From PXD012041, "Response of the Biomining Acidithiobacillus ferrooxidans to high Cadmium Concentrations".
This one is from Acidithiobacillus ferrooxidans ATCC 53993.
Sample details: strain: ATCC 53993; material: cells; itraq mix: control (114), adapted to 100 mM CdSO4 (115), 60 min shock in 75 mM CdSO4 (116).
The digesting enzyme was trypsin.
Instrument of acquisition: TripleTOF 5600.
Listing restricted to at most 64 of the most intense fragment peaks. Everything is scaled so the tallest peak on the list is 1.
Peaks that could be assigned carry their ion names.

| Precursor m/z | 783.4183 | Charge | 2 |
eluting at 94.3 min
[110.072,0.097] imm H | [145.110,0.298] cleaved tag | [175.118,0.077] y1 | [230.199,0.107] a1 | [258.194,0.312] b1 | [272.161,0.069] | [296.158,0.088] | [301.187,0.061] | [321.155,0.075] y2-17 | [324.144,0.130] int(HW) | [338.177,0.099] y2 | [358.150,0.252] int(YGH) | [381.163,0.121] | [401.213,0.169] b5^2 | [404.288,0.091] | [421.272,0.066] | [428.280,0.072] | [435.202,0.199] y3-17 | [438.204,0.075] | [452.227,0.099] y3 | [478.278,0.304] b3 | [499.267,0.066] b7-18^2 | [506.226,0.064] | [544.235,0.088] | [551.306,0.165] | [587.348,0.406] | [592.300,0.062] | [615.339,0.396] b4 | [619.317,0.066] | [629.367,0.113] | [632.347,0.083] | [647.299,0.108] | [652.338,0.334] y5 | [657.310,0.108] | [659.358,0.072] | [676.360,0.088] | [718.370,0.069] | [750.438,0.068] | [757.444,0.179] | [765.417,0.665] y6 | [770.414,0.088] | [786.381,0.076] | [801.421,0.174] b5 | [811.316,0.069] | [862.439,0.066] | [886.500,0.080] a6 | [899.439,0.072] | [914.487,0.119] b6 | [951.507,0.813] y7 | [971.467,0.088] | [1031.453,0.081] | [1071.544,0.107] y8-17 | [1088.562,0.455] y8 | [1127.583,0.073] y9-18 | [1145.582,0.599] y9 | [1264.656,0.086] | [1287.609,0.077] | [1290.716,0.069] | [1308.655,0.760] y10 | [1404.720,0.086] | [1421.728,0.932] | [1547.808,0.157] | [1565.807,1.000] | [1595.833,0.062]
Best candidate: [iTRAQ4plex]-LYGHWITVNYR (prob. 0.99)
Modifications: an iTRAQ 4-plex tag on the N-terminus | Chemical formula: C72[13C]3H108N19[15N]O17 | Calculated mass: 1564.8272 Da | Share of listed intensity explained: 56% | Cleavages seen: 9 of 10 | Taxon: Acidithiobacillus ferrooxidans | Residues the ladder does not order: T7-V8